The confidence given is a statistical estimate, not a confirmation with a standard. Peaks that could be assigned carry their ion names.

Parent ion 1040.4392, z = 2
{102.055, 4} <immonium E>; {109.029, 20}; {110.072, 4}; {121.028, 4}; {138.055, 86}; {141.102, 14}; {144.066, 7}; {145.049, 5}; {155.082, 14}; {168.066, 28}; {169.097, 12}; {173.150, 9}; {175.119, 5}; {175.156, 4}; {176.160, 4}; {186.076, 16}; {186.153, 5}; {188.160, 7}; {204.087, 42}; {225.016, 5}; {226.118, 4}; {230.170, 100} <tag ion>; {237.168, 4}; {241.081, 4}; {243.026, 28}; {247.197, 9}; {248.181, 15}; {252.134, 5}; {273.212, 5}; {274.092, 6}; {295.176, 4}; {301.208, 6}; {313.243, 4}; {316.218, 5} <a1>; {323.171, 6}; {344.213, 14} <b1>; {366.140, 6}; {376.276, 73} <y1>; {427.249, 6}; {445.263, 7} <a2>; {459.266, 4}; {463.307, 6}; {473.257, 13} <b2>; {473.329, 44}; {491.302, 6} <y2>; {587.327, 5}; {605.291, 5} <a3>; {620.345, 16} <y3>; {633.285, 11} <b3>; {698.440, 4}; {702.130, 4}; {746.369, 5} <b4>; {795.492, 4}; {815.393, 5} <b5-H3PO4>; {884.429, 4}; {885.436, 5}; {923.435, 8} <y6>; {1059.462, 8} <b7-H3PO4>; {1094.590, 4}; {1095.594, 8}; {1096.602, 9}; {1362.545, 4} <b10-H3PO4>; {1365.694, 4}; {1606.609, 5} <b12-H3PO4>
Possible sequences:
1. (tmt)-NEC(cam)IS(ph)EDMGDEDK(tmt): high
PTMs: a TMT 6/10/11-plex tag on the N-terminus, carbamidomethylation on C3, phosphorylation on S5 and a TMT 6/10/11-plex tag on K13; Molecular formula: C74[13C]8H133N18[15N]2O36PS2; Precursor error: +2.8 ppm; Observed mass: 2078.864 Da; Residues the ladder does not order: S5-D7, M8-D10

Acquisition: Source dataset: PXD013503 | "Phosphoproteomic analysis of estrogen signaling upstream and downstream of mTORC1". Taxonomy: Homo sapiens. Sample details: strain: MCF-7; material: cells; mixed conditions: estrogen; estrogen plus rapamycin. Acquisition was done on Q Exactive.